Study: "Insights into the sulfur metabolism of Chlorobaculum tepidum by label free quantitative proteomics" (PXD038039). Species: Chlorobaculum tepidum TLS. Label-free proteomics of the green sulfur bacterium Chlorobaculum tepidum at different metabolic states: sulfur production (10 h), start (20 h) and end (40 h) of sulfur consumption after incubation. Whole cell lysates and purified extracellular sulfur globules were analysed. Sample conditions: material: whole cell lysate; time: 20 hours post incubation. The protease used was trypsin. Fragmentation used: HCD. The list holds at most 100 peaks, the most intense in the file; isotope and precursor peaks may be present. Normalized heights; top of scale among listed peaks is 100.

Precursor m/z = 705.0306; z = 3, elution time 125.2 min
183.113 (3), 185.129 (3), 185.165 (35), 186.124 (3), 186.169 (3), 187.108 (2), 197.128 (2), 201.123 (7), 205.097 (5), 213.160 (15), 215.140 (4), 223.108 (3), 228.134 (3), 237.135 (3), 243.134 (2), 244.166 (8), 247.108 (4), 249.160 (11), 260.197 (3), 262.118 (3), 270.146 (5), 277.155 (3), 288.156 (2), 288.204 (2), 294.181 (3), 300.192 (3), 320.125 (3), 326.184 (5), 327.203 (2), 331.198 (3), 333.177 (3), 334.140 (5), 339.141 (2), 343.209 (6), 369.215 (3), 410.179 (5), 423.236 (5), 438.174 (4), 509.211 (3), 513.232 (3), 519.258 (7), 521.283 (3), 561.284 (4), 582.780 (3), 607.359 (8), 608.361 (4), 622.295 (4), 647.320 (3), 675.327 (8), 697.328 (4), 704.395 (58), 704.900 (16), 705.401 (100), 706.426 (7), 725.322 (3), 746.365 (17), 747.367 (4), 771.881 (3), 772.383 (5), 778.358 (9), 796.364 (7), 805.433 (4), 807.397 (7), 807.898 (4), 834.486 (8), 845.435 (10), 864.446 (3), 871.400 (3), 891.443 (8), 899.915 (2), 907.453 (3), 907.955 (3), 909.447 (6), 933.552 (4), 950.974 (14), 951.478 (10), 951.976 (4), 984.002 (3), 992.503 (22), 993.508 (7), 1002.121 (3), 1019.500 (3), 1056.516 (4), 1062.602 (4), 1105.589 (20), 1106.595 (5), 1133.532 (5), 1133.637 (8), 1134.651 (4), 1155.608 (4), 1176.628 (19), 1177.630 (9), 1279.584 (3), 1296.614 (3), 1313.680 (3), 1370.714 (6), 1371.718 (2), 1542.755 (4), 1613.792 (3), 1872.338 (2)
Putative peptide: IVSSLAGDGHALFVANSMPAR
Estimated probability: 99%
Formula: C92H149N27O28S
Calculated monoisotopic mass: 2112.0786 Da
Precursor mass error: -4.1 ppm
Intensity explained: 41%
Source protein: 2-succinyl-5-enolpyruvyl-6-hydroxy-3-cyclohexene-1-carboxylate synthase (menD, Q8KBE8)
Protein's organism: Chlorobaculum tepidum
Residues whose order the peaks leave open: I1-V2, S4-L5, G7-D8, S17-M18, P19-R21
Peak labels: y3 = 343.21; y5 = 561.28; y6 = 675.33; y7 = 746.37; y8 = 845.44; y9 = 992.50; y10 = 1105.59; y11 = 1176.63; y12 = 1313.68; y13 = 1370.71; y15 = 1542.76; y15²⁺ = 771.88; y16 = 1613.79; y16²⁺ = 807.40; y18²⁺ = 907.45; y19²⁺ = 950.97; b2 = 213.16; b3 = 300.19; y3-NH3 = 326.18; b4-H2O = 369.22; a2 = 185.17; internal-SL-H2O = 183.11; internal-LA = 185.13; internal-VS = 187.11; internal-SL = 201.12; internal-SSL-H2O = 270.15; internal-SSL = 288.16; a2 isotope = 186.17; y7 isotope = 747.37; y15²⁺ isotope = 772.38; y16²⁺ isotope = 807.90; y18²⁺ isotope = 907.96; y19²⁺ isotope = 951.48; y19²⁺ 2nd isotope = 951.98; y9 isotope = 993.51; y10 isotope = 1106.60; y11 isotope = 1177.63; y13 isotope = 1371.72
Likely also present: FGDSATDTGKAEVQVALFTR/3 at m/z 705.02, with b2 = 205.10; b3 = 320.13; y3 = 423.24; y5 = 607.36; y6 = 706.43; y7 = 834.49; y8 = 933.55; y9 = 1062.60; y10 = 1133.64; b13 = 1279.58